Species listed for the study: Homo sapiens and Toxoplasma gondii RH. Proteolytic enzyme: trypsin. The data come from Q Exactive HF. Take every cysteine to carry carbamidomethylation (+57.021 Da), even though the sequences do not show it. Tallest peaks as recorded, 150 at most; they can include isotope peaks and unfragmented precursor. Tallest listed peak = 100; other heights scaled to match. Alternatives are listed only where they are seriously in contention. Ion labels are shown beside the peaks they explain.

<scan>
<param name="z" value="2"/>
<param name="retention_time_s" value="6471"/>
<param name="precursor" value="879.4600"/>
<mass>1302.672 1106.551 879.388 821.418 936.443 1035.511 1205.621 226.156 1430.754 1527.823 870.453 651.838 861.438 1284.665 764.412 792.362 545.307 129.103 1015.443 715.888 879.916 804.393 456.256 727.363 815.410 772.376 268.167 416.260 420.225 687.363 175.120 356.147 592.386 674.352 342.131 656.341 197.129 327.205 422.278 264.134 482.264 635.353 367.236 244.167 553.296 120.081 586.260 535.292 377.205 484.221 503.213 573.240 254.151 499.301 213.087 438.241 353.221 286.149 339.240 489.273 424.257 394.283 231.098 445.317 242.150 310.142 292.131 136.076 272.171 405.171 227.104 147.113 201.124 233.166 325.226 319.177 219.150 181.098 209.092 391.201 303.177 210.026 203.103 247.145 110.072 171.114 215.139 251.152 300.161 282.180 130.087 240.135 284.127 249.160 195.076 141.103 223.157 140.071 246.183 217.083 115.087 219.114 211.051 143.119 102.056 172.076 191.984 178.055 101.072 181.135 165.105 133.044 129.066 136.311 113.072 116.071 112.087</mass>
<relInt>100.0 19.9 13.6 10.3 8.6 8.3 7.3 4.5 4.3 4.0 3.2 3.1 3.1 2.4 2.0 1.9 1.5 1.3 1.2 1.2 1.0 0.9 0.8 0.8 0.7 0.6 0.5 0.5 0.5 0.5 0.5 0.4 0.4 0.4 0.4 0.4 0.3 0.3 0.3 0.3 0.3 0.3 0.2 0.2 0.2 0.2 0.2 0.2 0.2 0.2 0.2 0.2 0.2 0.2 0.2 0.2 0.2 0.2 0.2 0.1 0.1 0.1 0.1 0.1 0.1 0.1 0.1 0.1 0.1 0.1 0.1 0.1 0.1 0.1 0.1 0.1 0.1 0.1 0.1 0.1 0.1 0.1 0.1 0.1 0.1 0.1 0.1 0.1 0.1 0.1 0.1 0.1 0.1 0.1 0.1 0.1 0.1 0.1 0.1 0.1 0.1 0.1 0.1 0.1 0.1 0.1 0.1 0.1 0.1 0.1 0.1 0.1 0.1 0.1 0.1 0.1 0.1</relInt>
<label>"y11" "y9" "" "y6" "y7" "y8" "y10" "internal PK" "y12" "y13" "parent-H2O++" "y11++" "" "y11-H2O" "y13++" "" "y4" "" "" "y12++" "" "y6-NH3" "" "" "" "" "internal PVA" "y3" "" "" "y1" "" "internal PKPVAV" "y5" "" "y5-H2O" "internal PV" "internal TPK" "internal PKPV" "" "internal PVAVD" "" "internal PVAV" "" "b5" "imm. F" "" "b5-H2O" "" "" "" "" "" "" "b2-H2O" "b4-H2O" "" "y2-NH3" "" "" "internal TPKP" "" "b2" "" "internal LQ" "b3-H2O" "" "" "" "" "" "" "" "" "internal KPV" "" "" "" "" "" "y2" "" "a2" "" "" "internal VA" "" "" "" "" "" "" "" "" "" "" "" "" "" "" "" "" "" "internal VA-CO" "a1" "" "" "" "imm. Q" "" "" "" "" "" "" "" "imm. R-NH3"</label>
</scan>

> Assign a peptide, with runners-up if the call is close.
- ETPKPVAVDFEELQR, 0.99

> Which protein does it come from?
Cleft lip and palate transmembrane protein 1 (Clptm1) protein (BN1205_105140, B6KVA6, Toxoplasma gondii), residues 464 to 478.

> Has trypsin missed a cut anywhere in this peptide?
Missed sites: 0.

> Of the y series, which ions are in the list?
y1, y2, y3, y4, y5, y6, y7, y8, y9, y10, y11, y12 and y13.